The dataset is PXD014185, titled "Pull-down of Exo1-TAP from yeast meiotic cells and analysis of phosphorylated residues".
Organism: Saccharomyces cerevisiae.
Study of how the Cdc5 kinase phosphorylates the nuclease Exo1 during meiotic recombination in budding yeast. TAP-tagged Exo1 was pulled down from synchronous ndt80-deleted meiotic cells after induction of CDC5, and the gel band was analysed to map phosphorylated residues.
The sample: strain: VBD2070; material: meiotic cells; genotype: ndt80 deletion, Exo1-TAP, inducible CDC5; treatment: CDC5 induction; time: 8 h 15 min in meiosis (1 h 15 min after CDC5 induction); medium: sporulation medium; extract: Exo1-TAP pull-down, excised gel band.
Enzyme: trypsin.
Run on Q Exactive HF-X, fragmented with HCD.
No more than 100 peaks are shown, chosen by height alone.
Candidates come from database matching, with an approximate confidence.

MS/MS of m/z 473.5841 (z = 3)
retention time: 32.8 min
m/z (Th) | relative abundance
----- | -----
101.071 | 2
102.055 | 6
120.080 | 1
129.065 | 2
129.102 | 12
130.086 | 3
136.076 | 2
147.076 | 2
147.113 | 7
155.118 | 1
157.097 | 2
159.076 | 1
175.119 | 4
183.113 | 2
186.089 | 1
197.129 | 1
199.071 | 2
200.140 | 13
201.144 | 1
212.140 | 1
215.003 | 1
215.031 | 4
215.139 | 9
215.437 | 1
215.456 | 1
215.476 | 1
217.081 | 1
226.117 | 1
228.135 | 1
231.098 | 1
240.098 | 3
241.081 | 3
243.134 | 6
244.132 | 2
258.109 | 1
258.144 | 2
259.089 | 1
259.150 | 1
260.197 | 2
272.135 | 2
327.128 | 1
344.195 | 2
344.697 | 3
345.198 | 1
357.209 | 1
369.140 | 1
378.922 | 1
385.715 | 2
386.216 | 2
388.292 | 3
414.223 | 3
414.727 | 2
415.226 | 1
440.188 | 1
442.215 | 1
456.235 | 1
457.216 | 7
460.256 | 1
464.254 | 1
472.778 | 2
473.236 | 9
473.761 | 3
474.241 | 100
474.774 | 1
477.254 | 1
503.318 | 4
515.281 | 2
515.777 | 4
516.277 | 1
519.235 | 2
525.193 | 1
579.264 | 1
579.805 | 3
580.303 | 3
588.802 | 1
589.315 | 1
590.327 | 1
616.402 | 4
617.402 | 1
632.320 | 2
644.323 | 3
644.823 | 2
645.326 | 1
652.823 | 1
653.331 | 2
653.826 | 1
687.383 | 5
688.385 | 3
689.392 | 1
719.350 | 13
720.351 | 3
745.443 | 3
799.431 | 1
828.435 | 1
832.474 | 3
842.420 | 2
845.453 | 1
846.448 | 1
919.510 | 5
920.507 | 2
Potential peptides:
* LEEQSSEIDKLK, secure
Mods: none
Molecular formula: C60H103N15O24
Matched intensity: 27%
Backbone bonds with an ion: 10 of 11
Organism: Saccharomyces cerevisiae
Order not shown by the fragments: E3-Q4
Peak labels: [(147.11, "y1"), (260.20, "y2"), (388.29, "y3"), (503.32, "y4"), (616.40, "y5"), (745.44, "y6"), (832.47, "y7"), (919.51, "y8"), (460.26, "y8(2+)"), (588.80, "y10(2+)"), (653.33, "y11(2+)"), (243.13, "b2"), (129.10, "y1-H2O"), (130.09, "y1-NH3"), (515.28, "y9-H2O(2+)"), (515.78, "y9-NH3(2+)"), (579.81, "y10-H2O(2+)"), (644.32, "y11-H2O(2+)"), (215.14, "a2"), (101.07, "immonium Q"), (102.06, "immonium E"), (516.28, "y9-NH3(2+) M+1"), (580.30, "y10-H2O(2+) M+1"), (617.40, "y5 M+1"), (644.82, "y11-H2O(2+) M+1"), (645.33, "y11-H2O(2+) M+2"), (920.51, "y8 M+1")]